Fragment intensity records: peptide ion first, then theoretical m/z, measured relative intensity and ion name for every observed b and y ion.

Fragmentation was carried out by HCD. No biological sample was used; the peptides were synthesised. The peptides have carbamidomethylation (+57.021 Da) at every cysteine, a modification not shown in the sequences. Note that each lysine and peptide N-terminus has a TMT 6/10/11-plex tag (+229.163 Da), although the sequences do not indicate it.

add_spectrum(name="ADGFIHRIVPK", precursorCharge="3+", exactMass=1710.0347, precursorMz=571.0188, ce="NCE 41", ms2={
    237.168: (3, "y2++"),
    301.207: (7, "b1"),
    376.276: (25, "y1"),
    416.234: (28, "b2"),
    421.295: (5, "y5++"),
    435.737: (6, "b6++"),
    473.256: (11, "b3"),
    473.328: (100, "y2"),
    489.824: (6, "y6++"),
    513.788: (20, "b7++"),
    546.366: (2, "y7++"),
    570.330: (13, "b8++"),
    572.397: (18, "y3"),
    619.864: (9, "b9++"),
    620.324: (43, "b4"),
    648.411: (37, "y9++"),
    685.481: (14, "y4"),
    705.925: (6, "y10++"),
    733.408: (38, "b5"),
    870.467: (11, "b6"),
    1026.568: (1, "b7"),
    1238.721: (4, "b9")
})

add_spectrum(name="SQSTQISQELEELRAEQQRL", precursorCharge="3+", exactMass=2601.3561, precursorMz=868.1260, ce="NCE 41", ms2={
    132.102: (3, "y1"),
    288.203: (9, "y2"),
    317.202: (32, "b1"),
    372.704: (2, "y6++"),
    416.262: (6, "y3"),
    445.261: (39, "b2"),
    450.754: (29, "y7++"),
    507.296: (19, "y8++"),
    532.293: (39, "b3"),
    544.320: (25, "y4"),
    571.817: (9, "y9++"),
    633.341: (42, "b4"),
    636.339: (15, "y10++"),
    673.363: (9, "y5"),
    692.881: (14, "y11++"),
    744.400: (28, "y6"),
    761.399: (100, "b5"),
    821.431: (4, "y13++"),
    864.947: (10, "y14++"),
    874.483: (28, "b6"),
    900.501: (3, "y7"),
    921.489: (4, "y15++"),
    929.989: (4, "b14++"),
    961.515: (16, "b7"),
    985.519: (3, "y16++"),
    1079.559: (5, "y18++"),
    1089.574: (5, "b8"),
    1158.087: (3, "b18++"),
    1218.616: (5, "b9")
})

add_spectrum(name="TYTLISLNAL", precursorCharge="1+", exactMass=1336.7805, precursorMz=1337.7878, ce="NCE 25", ms2={
    331.218: (4, "b1"),
    494.281: (9, "b2"),
    595.329: (17, "b3"),
    708.413: (54, "b4"),
    821.497: (100, "b5"),
    908.529: (47, "b6"),
    1007.577: (1, "y9"),
    1021.613: (32, "b7"),
    1135.656: (44, "b8"),
    1206.693: (47, "b9")
})

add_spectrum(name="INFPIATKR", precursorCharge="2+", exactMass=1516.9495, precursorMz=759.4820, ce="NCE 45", ms2={
    175.119: (58, "y1"),
    343.254: (62, "b1"),
    457.297: (100, "b2"),
    457.803: (3, "y6++"),
    531.337: (2, "y7++"),
    532.377: (8, "y2"),
    604.366: (31, "b3"),
    633.424: (5, "y3"),
    701.418: (17, "b4"),
    704.462: (9, "y4"),
    814.502: (11, "b5"),
    817.546: (4, "y5"),
    885.540: (8, "b6"),
    914.598: (33, "y6"),
    1061.667: (8, "y7"),
    1175.710: (18, "y8"),
    1343.845: (12, "b8")
})

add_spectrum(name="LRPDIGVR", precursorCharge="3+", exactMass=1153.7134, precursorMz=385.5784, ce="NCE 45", ms2={
    175.119: (100, "y1"),
    250.181: (9, "b2++"),
    274.187: (9, "y2"),
    298.708: (3, "b3++"),
    328.690: (1, "y6++"),
    331.209: (37, "y3"),
    343.254: (38, "b1"),
    356.221: (74, "b4++"),
    412.763: (2, "b5++"),
    441.274: (3, "b6++"),
    444.293: (65, "y4"),
    559.320: (15, "y5"),
    596.408: (2, "b3"),
    656.373: (16, "y6"),
    711.435: (4, "b4")
})

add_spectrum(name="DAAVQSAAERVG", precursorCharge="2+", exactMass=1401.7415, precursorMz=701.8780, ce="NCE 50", ms2={
    175.108: (5, "y2"),
    331.209: (20, "y3"),
    345.197: (61, "b1"),
    416.234: (47, "b2"),
    487.271: (100, "b3"),
    531.289: (3, "y5"),
    586.340: (49, "b4"),
    602.326: (4, "y6"),
    689.358: (4, "y7"),
    714.398: (16, "b5"),
    801.430: (7, "b6"),
    817.416: (1, "y8"),
    872.468: (3, "b7"),
    916.485: (1, "y9"),
    987.522: (1, "y10"),
    1058.559: (6, "y11")
})

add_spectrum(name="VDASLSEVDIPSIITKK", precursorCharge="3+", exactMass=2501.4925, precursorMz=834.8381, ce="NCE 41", ms2={
    329.239: (36, "b1"),
    367.270: (3, "y2++"),
    376.276: (50, "y1"),
    417.794: (12, "y3++"),
    444.266: (100, "b2"),
    474.336: (17, "y4++"),
    515.303: (40, "b3"),
    530.878: (11, "y5++"),
    574.394: (4, "y6++"),
    602.335: (94, "b4"),
    622.921: (90, "y7++"),
    679.463: (23, "y8++"),
    715.419: (60, "b5"),
    733.534: (24, "y2"),
    736.976: (1, "y9++"),
    802.451: (40, "b6"),
    834.581: (43, "y3"),
    931.493: (64, "b7"),
    947.665: (31, "y4"),
    1030.562: (11, "b8"),
    1060.749: (6, "y5"),
    1145.589: (95, "b9"),
    1147.781: (8, "y6"),
    1244.834: (54, "y7"),
    1258.673: (10, "b10"),
    1357.918: (2, "y8"),
    1472.945: (3, "y9")
})

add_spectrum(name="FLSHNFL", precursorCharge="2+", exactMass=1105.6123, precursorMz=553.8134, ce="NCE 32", ms2={
    279.170: (4, "y2"),
    357.710: (34, "b4++"),
    377.239: (2, "b1"),
    414.732: (100, "b5++"),
    488.266: (20, "b6++"),
    490.323: (4, "b2"),
    530.272: (1, "y4"),
    577.355: (20, "b3"),
    714.414: (13, "b4"),
    828.457: (3, "b5")
})

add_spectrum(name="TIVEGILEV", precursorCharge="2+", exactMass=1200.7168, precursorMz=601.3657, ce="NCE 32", ms2={
    118.086: (5, "y1"),
    247.129: (8, "y2"),
    331.218: (1, "b1"),
    360.213: (4, "y3"),
    444.302: (7, "b2"),
    543.370: (10, "b3"),
    672.413: (12, "b4"),
    729.434: (87, "b5"),
    842.518: (100, "b6"),
    955.603: (28, "b7"),
    1084.645: (4, "b8")
})